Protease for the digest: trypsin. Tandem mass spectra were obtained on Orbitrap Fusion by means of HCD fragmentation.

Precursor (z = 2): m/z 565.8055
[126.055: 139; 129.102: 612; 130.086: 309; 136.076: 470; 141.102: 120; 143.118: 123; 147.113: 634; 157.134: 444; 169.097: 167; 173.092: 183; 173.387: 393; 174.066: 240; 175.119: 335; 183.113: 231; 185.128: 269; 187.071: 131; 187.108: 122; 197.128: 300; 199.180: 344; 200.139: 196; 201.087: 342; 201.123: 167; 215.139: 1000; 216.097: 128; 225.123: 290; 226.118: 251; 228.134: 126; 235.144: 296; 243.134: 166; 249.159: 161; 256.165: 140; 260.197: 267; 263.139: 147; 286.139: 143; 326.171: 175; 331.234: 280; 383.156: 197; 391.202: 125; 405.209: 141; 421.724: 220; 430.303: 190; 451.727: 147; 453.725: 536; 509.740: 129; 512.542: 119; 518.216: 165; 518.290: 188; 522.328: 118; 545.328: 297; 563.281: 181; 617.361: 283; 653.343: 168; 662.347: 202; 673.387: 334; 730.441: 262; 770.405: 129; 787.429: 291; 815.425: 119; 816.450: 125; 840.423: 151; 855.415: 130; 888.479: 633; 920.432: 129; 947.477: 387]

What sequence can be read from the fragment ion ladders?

The precursor, m/z 565.8055 with charge state 2+, has neutral mass 1129.596 Da.

y series, read from the C-terminus, beginning at water plus a proton (19.018):
y1 147.113: +128.095 = K
y2 260.197: +113.084 = L/I
y3 331.234: +71.037 = A
y4 430.303: +99.069 = V
y5 545.328: +115.025 = D
y6 673.387: +128.059 = Q
y7 787.429: +114.042 = N
y8 888.479: +101.050 = T
From the final y ion to the full peptide (MH+): 242.12 = possibly E + L/I, or K + N (order not shown)

What the steps support is <242.12>TNQDVALK; they leave the rest open. L stands for leucine or isoleucine, which have the same mass.

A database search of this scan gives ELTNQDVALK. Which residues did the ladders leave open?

242.12: EL, 242.127 by calculation
Whole peptide: calculated 1129.598 Da, measured 1129.596.

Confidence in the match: very strong
Peak identities: {"a2": 215.139, "y1": 147.113, "y8": 888.479, "y1-H2O": 129.102, "y6": 673.387, "y1-NH3": 130.086, "y5": 545.328, "y7": 787.429, "b2-H2O": 225.123, "y3": 331.234, "y2": 260.197, "y4": 430.303, "b3-H2O": 326.171, "b2": 243.134, "int(DVA)": 286.139, "y7-NH3": 770.405}